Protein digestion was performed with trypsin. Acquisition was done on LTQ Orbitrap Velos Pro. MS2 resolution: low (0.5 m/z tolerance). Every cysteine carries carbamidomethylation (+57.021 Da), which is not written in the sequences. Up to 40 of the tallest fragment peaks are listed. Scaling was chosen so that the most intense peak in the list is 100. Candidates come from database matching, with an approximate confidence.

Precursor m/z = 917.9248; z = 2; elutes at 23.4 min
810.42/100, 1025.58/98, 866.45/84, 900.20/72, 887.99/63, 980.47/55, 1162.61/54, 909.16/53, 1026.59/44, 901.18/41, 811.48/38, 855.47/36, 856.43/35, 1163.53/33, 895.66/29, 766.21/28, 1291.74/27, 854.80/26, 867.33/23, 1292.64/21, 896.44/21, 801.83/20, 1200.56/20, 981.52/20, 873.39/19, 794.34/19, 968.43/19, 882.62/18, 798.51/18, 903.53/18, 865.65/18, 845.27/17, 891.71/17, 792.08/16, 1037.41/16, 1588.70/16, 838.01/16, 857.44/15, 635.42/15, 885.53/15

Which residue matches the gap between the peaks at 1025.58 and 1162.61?
They sit 137.03 apart, and that matches histidine (H) (residue mass 137.06).

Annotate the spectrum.
635.42: y5, 798.51: y6, 810.42: b7, 811.48: b7 13C, 855.47: y7, 865.65: y15-H2O 2+, 909.16: p-H2O 2+, 968.43: y8, 980.47: b9, 981.52: b9 13C, 1025.58: y9, 1026.59: y9 13C, 1037.41: b10, 1162.61: y10, 1163.53: y10 13C, 1200.56: b11, 1291.74: y11, 1292.64: y11 13C

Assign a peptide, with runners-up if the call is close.
SQAQEEHGLGYCNITK
Conf.: 99%

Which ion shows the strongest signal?
The identity of the m/z 810.42 peak is b7: the first 7 residues (SQAQEEH), charge 1+.

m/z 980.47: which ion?
That's b9 at m/z 980.47, in other words the first 9 residues (SQAQEEHGL), charge 1+.

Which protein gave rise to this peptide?
Succinate dehydrogenase (frdB_2, A0A655AIK4), residues 191 to 206; it is shared, with other genes numbering 2.